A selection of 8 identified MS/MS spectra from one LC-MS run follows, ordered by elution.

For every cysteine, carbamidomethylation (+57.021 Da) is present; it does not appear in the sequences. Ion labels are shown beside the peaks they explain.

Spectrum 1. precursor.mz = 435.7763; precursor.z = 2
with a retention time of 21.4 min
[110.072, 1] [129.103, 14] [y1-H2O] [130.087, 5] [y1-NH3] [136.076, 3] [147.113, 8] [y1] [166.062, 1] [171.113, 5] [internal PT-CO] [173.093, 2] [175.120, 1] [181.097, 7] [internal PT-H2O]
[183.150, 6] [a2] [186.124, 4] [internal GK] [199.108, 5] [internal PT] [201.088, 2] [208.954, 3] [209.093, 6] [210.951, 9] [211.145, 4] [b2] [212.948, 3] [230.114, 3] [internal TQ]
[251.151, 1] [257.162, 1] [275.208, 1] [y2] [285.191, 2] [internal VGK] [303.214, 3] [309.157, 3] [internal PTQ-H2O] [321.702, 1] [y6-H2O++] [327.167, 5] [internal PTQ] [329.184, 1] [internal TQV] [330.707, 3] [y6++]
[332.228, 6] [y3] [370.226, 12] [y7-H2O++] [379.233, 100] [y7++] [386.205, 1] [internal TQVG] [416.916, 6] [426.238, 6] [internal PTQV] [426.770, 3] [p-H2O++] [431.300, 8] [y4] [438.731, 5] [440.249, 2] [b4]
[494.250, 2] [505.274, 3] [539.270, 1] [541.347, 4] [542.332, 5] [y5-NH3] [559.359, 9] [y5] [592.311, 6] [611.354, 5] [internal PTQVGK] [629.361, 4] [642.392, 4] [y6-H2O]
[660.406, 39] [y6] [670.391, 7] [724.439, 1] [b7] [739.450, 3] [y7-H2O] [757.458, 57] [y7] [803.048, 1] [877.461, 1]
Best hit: IPTQVGKK, probability 0.99
Source protein: Rab11 family-interacting protein 1 (RAB11FIP1, Q6WKZ4); Order taken from the database: none

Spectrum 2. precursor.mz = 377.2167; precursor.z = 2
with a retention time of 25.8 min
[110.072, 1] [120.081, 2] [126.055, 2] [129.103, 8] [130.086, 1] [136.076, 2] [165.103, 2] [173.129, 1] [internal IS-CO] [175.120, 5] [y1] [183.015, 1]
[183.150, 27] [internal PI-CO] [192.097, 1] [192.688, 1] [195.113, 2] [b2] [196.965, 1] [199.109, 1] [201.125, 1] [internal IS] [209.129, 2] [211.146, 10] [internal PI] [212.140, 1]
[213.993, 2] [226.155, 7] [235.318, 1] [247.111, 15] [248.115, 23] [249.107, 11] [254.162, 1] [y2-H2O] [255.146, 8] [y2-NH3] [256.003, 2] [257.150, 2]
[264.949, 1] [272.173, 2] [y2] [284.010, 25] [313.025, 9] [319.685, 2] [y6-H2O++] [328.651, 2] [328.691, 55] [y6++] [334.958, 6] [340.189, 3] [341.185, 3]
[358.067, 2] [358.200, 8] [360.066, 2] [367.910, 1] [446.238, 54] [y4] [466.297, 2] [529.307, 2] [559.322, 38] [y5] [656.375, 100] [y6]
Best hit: PPISSPR, probability 0.98
Source protein: Rab11 family-interacting protein 1 (RAB11FIP1, Q6WKZ4); Order taken from the database: none

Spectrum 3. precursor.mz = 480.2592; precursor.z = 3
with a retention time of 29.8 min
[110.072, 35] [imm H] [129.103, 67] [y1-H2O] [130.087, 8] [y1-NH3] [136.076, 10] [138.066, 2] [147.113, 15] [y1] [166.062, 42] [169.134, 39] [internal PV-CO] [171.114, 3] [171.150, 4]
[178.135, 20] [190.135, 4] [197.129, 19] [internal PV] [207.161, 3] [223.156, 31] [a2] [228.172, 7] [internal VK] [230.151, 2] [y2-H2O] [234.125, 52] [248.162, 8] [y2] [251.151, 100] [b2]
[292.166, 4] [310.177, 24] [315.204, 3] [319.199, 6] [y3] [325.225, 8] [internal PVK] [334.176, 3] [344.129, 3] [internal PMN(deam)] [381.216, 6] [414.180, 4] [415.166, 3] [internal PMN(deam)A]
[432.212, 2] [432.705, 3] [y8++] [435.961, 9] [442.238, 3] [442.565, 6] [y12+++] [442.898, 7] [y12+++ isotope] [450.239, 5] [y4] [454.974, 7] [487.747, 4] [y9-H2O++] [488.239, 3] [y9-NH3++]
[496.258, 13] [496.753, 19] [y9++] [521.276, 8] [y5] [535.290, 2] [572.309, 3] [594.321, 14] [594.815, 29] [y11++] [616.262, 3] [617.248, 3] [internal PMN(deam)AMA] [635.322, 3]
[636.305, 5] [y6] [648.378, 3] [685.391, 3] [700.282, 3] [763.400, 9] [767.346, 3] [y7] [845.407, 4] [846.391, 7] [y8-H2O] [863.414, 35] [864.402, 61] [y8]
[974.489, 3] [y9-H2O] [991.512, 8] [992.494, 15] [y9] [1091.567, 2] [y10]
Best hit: LHPVKPMN(deam)AMATK, probability 0.99
Source protein: Rab11 family-interacting protein 1 (RAB11FIP1, Q6WKZ4); Order taken from the database: none

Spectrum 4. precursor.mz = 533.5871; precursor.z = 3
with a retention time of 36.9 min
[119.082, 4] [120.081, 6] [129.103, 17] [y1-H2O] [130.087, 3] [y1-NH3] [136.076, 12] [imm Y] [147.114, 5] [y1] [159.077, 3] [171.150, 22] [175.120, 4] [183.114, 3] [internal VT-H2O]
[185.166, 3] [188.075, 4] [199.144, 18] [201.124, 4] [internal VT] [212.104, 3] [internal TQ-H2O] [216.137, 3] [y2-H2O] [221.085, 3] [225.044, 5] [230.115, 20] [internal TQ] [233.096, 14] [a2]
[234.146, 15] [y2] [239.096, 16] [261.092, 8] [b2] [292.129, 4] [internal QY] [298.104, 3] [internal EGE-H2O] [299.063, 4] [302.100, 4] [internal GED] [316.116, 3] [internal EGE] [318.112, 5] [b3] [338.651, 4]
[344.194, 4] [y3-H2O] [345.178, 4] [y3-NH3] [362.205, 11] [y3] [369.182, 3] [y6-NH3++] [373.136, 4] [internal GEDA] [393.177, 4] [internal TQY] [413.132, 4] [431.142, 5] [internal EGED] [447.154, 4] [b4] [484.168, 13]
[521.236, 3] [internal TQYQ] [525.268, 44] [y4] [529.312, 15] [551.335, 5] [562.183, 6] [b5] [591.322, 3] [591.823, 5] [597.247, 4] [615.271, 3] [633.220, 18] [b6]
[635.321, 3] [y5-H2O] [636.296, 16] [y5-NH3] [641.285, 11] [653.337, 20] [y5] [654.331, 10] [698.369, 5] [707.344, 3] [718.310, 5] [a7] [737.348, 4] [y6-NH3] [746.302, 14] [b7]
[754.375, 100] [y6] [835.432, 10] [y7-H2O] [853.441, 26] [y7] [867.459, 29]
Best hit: MEGEDALVTQYQSK, probability 0.99
Source protein: Rab11 family-interacting protein 1 (RAB11FIP1, Q6WKZ4); Order taken from the database: M1-E2

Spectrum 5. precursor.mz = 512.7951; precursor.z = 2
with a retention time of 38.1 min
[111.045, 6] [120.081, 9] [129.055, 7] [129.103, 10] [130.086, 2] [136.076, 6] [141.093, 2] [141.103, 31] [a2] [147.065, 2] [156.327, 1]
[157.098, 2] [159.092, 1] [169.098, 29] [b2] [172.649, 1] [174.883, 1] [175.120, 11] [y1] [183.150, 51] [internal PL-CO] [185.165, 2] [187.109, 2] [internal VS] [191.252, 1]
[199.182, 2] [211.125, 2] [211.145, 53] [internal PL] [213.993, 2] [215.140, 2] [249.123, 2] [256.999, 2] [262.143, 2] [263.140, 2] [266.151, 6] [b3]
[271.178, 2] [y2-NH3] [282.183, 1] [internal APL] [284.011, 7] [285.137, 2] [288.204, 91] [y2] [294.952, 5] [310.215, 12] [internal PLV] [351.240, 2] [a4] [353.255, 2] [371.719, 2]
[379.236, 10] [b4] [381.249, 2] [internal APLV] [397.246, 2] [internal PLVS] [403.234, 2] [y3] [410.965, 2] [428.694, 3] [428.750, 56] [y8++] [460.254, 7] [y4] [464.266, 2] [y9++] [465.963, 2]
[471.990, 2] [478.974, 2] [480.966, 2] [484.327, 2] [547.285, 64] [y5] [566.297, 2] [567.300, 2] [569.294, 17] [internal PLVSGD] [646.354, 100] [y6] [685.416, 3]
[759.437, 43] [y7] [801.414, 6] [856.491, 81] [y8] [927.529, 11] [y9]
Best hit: PAPLVSGDLR, probability 0.99
Source protein: Rab11 family-interacting protein 1 (RAB11FIP1, Q6WKZ4); Order taken from the database: none

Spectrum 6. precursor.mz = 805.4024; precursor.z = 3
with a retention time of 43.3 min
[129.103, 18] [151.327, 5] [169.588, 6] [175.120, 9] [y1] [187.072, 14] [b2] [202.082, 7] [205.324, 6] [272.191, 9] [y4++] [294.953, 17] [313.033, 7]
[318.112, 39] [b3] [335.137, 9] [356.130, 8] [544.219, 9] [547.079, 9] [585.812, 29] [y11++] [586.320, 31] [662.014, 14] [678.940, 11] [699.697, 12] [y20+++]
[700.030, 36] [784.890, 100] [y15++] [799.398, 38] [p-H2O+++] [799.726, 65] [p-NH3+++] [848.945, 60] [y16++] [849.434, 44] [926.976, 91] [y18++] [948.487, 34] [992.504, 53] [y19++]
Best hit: EGMLMGVKPGEDASGPAEDLVRR, probability 0.90
Source protein: Rab11 family-interacting protein 1 (RAB11FIP1, Q6WKZ4); Order taken from the database: E1-G2, G6-V7, P9-D12, A13-D19, L20-R22

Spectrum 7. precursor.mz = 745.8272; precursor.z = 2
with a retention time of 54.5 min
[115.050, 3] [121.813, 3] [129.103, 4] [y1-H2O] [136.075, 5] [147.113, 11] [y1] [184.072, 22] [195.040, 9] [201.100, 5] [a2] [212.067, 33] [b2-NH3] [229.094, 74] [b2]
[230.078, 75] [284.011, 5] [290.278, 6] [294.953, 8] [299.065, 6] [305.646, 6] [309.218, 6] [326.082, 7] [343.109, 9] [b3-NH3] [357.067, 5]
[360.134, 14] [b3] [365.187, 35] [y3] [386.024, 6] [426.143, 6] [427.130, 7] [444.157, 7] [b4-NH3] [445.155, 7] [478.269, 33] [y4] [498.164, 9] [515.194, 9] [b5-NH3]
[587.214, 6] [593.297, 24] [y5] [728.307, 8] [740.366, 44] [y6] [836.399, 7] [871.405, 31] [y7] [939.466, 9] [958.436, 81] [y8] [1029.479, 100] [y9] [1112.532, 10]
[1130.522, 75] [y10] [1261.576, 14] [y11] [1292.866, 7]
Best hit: NNMTASMFDLSMK picked at isotope +1, probability 0.85
Order taken from the database: S11-M12

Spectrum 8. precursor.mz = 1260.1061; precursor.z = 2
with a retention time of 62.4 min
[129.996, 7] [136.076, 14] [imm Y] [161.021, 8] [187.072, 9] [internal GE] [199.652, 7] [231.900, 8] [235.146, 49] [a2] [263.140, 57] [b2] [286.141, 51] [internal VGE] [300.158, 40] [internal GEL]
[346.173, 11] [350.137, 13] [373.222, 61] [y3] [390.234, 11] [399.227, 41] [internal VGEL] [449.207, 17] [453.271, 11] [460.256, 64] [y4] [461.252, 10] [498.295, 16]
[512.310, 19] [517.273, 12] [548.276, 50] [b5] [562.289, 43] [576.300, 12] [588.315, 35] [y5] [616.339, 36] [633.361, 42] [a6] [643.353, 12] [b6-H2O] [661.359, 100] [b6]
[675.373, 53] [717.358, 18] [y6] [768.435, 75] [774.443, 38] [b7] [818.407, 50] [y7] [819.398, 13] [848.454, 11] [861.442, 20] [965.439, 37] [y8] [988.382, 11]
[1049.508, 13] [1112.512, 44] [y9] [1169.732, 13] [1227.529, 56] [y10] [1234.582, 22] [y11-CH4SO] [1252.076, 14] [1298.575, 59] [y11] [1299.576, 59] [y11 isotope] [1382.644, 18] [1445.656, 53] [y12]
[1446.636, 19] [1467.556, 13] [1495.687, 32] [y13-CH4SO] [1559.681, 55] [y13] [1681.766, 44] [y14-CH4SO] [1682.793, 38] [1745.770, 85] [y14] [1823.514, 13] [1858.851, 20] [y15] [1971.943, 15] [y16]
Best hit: YVVGELIWNFADFM(ox)TEQSPTR, probability 0.99
Source protein: Beta-glucuronidase (GUSB, P08236); Order taken from the database: Y1-V2, V3-E5, P19-R21

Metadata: Biological source: Homo sapiens. The sample was digested using trypsin. Fragmentation method: HCD.